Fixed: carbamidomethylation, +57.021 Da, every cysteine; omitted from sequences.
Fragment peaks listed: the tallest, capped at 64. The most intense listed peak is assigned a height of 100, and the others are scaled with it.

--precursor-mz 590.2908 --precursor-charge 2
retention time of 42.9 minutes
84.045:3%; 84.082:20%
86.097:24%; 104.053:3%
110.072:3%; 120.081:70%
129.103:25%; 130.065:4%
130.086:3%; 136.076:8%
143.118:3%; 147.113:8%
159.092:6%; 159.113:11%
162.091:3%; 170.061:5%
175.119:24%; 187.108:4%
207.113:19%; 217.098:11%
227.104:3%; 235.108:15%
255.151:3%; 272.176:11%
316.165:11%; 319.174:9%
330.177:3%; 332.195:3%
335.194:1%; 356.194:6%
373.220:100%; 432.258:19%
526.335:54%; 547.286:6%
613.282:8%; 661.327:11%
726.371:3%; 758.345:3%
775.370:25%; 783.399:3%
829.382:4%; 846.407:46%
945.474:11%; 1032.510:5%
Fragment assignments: 175.12 y1 | 319.17 y3 | 432.26 y4 | 547.29 y5 | 661.33 y6 | 775.37 y7 | 846.41 y8 | 945.47 y9 | 1032.51 y10 | 235.11 b2 | 758.35 y7-17 | 829.38 y8-17 | 217.10 b2-18 | 316.17 b3-18 | 207.11 a2 | 159.11 internal SV-28 | 187.11 internal SV | 86.10 L/I immonium | 120.08 F immonium
Candidate: FSVANNDLSGR
Confidence: 0.99
PTMs: none
Elemental formula: C49H78N16O18
Error: -0.8 ppm
Intensity explained: 53%
Cleavages seen: 9 of 10
Measured neutral mass: 1178.567 Da
Residues whose order the peaks leave open: S9-G10

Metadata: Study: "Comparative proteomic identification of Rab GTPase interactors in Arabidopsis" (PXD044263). The material is from Arabidopsis thaliana. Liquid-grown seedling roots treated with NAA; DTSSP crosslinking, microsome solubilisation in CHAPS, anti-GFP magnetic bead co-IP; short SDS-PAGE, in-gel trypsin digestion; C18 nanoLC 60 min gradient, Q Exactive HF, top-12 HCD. Sample details: strain: Col-0; material: roots; treatment: naphthyl acetic acid; dose: 5 µM; time: 3 days after treatment (17 days growth); medium: 0.3x Murashige and Skoog, 1% sucrose, liquid; extract: anti-GFP co-immunoprecipitation of crosslinked microsomes. The protease here was trypsin.